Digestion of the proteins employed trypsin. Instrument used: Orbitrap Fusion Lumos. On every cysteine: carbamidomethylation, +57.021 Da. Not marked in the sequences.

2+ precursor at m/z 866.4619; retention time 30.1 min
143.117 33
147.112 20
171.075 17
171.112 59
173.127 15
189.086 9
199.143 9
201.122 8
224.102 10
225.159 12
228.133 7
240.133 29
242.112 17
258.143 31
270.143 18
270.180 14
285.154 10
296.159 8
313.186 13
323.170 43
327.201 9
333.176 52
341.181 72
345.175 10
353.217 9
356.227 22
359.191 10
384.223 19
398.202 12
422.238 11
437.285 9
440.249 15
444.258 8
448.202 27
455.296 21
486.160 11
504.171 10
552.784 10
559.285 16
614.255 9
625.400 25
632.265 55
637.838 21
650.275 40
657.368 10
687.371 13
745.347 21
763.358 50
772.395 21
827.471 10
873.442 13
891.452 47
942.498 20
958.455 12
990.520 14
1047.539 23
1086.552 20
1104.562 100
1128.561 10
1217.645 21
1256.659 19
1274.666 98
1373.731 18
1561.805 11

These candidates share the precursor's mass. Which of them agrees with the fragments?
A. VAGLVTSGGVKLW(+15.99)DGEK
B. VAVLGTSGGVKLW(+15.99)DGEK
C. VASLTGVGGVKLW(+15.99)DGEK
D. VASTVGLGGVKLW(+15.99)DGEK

D
Count the b and y ions that match: 13 for A, 13 for B, 13 for C and 19 for D.

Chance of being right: 0.90
Peak assignments: y10 (1104.56), y12 (1274.67), b4-H2O (341.18), b2 (171.11), y5-H2O (632.27), y3 (333.18), y6 (763.36), y7 (891.45), y5 (650.28), a2 (143.12), b3 (258.14), b3-H2O (240.13), y4 (448.20), y9 (1047.54), y6-H2O (745.35), y11 (1217.65), y12++ (637.84), y10-H2O (1086.55), y1 (147.11), y12-H2O (1256.66), y13 (1373.73), internal ST-H2O (171.08), internal KLW(+15.99)D (559.29), b5-H2O (440.25), internal TV-CO (173.13), internal VGL (270.18), y8 (990.52), y7-H2O (873.44), y13++ (687.37), y15 (1561.81), internal STVG (345.18), b4 (359.19), y10++ (552.78), internal W(+15.99)DGE (504.17), internal GLGG (285.15), internal ST (189.09), internal VGLG (327.20), internal TV (201.12), internal KLW(+15.99) (444.26), internal GLG (228.13)